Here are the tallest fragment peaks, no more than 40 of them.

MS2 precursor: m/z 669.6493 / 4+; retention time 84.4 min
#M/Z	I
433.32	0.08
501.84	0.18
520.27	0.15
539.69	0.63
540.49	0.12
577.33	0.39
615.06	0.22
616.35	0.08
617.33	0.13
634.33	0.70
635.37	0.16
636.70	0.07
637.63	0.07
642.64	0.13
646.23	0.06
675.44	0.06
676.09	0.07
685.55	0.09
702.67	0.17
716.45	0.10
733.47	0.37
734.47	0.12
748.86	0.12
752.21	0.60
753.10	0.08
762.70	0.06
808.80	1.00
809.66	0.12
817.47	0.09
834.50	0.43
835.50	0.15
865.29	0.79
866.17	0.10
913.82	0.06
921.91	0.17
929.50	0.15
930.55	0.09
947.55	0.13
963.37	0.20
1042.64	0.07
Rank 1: [iTRAQ8plex]-DLLK[iTRAQ8plex]PDLVLLLTVNSEER
Conf.: 99%
Modified residues: an iTRAQ 8-plex tag on the N-terminus and an iTRAQ 8-plex tag on K4
Elemental formula: C106[13C]14H207N29[15N]2O36
Theoretical neutral mass: 2674.5730 Da
Explained intensity: 69%
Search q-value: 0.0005
Protein: UMP-CMP kinase 2, mitochondrial (Cmpk2, D3ZC63)
Residues: 365-382
Residues whose order the peaks leave open: D1-D6, E16-R18
Marked peaks: 433.32 -> y3+, 520.27 -> y4+, 616.35 -> y5-H2O+, 617.33 -> y5-NH3+, 634.33 -> y5+, 635.37 -> y5+ isotope, 646.23 -> b6++, 702.67 -> b7++, 716.45 -> y6-NH3+, 733.47 -> y6+, 734.47 -> y6+ isotope, 752.21 -> b8++, 808.80 -> b9++, 817.47 -> y7-NH3+, 834.50 -> y7+, 835.50 -> y7+ isotope, 865.29 -> b10++, 921.91 -> b11++, 929.50 -> y8-H2O+, 947.55 -> y8+, 963.37 -> b12-H2O++, 1042.64 -> y9-H2O+

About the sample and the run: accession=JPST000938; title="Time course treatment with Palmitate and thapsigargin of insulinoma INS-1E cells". The material is from Rattus rattus. Peptides were produced with trypsin as the protease. Fragmentation by CID; spectra measured on LTQ Orbitrap Velos. Low-resolution MS/MS; allow 0.5 m/z on fragment masses.